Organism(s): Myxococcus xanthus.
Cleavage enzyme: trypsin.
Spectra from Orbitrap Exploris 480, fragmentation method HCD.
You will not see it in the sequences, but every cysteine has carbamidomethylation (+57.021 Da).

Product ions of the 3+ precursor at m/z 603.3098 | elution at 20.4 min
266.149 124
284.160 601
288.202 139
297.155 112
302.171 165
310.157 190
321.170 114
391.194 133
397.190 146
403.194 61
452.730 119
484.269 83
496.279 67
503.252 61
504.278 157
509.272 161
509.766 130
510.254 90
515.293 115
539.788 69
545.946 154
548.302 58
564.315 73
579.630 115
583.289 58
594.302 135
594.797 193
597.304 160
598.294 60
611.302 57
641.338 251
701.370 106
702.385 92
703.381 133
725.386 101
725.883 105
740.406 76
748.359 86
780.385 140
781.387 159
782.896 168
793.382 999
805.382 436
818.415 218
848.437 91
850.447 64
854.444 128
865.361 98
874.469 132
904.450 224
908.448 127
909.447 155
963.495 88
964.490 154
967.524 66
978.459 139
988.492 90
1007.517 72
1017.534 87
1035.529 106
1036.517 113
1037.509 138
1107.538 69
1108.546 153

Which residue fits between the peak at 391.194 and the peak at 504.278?
Subtraction gives 113.084, which matches the residue mass of leucine or isoleucine (L/I) (113.084).

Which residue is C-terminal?
R, that is, arginine.

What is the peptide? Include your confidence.
ATADK[+226.0776]QLNVHLSER (probable)

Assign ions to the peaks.
641.338 -> y5 | 818.415 -> y12^2 | 782.896 -> y11^2 | 597.304 -> precursor-H2O^3 | 504.278 -> y4 | 545.946 -> y12^3 | 391.194 -> y3 | 854.444 -> y7 | 579.630 -> y13^3 | 321.170 -> y5^2 | 725.883 -> y10^2 iso1 | 725.386 -> y10^2 | 484.269 -> y8^2 | 740.406 -> y6 | 539.788 -> y9-NH3^2 | 967.524 -> y8 | 548.302 -> y9^2